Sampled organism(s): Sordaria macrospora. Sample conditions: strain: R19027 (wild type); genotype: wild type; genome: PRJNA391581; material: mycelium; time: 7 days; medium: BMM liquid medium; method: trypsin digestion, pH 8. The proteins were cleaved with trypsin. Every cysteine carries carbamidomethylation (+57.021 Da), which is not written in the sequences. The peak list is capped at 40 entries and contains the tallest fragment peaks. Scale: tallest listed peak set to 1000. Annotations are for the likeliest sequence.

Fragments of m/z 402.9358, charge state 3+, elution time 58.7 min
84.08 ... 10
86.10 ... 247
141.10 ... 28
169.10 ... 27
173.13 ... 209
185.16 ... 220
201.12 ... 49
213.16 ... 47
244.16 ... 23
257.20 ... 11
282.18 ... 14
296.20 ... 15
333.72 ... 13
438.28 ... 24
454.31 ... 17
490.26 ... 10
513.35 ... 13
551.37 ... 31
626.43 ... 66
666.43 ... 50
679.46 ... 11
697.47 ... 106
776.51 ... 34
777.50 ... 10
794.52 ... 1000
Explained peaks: [(244.16, "y2"), (513.35, "y4"), (626.43, "y5"), (697.47, "y6"), (794.52, "y7"), (454.31, "y8++"), (213.16, "b2"), (777.50, "y7-NH3"), (282.18, "b3-H2O"), (185.16, "a2"), (141.10, "int PA-CO"), (169.10, "int PA"), (173.13, "int LS-CO"), (201.12, "int LS"), (438.28, "int PALR"), (551.37, "int PALRL"), (84.08, "imm. K-NH3"), (86.10, "imm. L/I")]
Putative peptide: VLSIPALRLPK, near certain
Calculated mass: 1205.7860 Da
Precursor error: -0.3 ppm
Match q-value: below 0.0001
Source protein: Anthranilate synthase (SMACR_08688, A0A8S8ZG58)
Residues: 117-127
Taxon: Sordaria macrospora
Residues the ladder does not order: V1-L2, R8-L9, P10-K11